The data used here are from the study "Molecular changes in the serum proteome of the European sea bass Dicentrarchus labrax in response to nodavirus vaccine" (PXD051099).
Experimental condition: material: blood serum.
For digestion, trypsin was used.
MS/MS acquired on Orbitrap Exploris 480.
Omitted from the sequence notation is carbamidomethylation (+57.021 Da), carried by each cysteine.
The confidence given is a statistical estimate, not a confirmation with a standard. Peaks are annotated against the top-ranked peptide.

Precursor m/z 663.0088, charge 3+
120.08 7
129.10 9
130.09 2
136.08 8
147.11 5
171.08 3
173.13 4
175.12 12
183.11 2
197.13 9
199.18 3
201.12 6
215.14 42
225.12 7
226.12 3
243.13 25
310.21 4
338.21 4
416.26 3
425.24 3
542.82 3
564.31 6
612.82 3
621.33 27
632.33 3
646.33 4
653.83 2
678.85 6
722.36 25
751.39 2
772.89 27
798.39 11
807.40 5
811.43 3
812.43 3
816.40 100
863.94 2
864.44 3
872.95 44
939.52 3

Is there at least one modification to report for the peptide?
Negative.

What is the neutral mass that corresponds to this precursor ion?
Neutral mass = 3 × (m/z − 1.00728) = 1986.005 Da.

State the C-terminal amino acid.
That is arginine (R).

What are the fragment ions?
175.12 -> y1 +R | 416.26 -> y3 +LQ | 632.33 -> y5 +SE | 564.31 -> y9^2 | 621.33 -> y10^2 +N | 678.85 -> y11^2 +D | 722.36 -> y12^2 +S | 772.89 -> y13^2 +T | 816.40 -> y14^2 +S | 872.95 -> y15^2 +I | 243.13 -> b2 +EL | 612.82 -> y10-NH3^2 | 807.40 -> y14-H2O^2 | 863.94 -> y15-H2O^2 | 225.12 -> b2-H2O | 338.21 -> b3-H2O | 425.24 -> b4-H2O | 215.14 -> a2 | 173.13 -> IS-CO internal | 183.11 -> IS-H2O internal | 201.12 -> IS internal | 864.44 -> y15-H2O^2 13C

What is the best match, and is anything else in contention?
ELISTSDNPERISELQR - 0.99

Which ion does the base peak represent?
m/z 816.40: y14^2, the last 14 residues (STSDNPERISELQR), charge 2+.

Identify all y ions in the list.
y1, y3, y5, y9, y10, y11, y12, y13, y14 and y15.

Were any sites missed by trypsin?
Yes, 1: after R11.